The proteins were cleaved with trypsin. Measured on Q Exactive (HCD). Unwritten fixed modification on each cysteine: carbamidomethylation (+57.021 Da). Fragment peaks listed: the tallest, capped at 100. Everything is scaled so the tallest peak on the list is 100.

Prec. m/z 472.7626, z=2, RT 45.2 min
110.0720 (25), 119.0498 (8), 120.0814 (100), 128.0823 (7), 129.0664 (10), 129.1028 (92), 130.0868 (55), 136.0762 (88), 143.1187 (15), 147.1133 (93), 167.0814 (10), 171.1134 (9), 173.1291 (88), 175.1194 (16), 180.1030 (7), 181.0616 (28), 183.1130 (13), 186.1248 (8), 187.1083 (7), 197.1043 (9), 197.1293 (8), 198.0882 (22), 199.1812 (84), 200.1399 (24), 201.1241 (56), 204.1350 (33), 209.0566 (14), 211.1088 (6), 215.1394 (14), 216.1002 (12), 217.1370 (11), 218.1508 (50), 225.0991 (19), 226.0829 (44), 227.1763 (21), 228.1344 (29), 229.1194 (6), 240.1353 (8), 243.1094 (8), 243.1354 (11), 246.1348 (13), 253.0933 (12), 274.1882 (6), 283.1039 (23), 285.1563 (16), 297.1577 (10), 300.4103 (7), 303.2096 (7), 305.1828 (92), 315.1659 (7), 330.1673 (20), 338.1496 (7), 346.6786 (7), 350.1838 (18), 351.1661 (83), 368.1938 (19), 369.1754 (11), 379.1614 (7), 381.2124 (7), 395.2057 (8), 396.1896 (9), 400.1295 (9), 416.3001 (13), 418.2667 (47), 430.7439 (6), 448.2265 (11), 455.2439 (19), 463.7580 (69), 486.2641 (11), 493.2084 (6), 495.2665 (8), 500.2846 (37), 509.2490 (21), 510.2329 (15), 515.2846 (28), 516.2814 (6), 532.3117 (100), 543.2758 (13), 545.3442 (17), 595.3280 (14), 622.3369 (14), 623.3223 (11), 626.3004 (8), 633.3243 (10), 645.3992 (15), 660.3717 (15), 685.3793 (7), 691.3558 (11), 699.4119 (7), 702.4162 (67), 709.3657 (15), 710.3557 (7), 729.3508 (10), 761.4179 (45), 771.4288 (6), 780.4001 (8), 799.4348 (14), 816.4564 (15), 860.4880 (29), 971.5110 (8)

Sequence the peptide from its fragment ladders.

The precursor ion (m/z 472.7626, charge 2+) has a neutral mass of 943.511 Da.

With water plus a proton (19.018) as the starting point, the y ladder from the C-terminus reads:
y1 147.1133: +128.0955 = K
y2 218.1508: +71.0375 = A
y3 305.1828: +87.0320 = S
y4 418.2667: +113.0839 = L/I
y5 532.3117: +114.0450 = N
y6 645.3992: +113.0875 = L/I
y7 702.4162: +57.0170 = G
y8 816.4564: +114.0402 = N
Remainder from the last y ion to MH+: 128.06 = Q

Matched to QNGLNLSAK, 943.509 Da calc. The masses do not tell L from I, so that choice is not read from the ladders.

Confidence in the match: high
Fragment assignments: 532.3117 is y5+; 147.1133 is y1+; 129.1028 is y1-H2O+; 305.1828 is y3+; 463.7580 is precursor-H2O++; 702.4162 is y7+; 201.1241 is y2-NH3+; 130.0868 is y1-NH3+; 218.1508 is y2+; 418.2667 is y4+; 226.0829 is b2-NH3+; 515.2846 is y5-NH3+; 200.1399 is y2-H2O+; 283.1039 is b3-NH3+; 509.2490 is b5-H2O+; 225.0991 is b2-H2O+; 285.1563 is NGL internal; 645.3992 is y6+; 709.3657 is b7-H2O+; 816.4564 is y8+; 510.2329 is b5-NH3+; 799.4348 is y8-NH3+; 622.3369 is b6-H2O+; 623.3223 is b6-NH3+; 297.1577 is NLS-H2O internal; 396.1896 is b4-NH3+; 780.4001 is b8-H2O+; 243.1094 is b2+; 395.2057 is b4-H2O+; 710.3557 is b7-NH3+; 315.1659 is NLS internal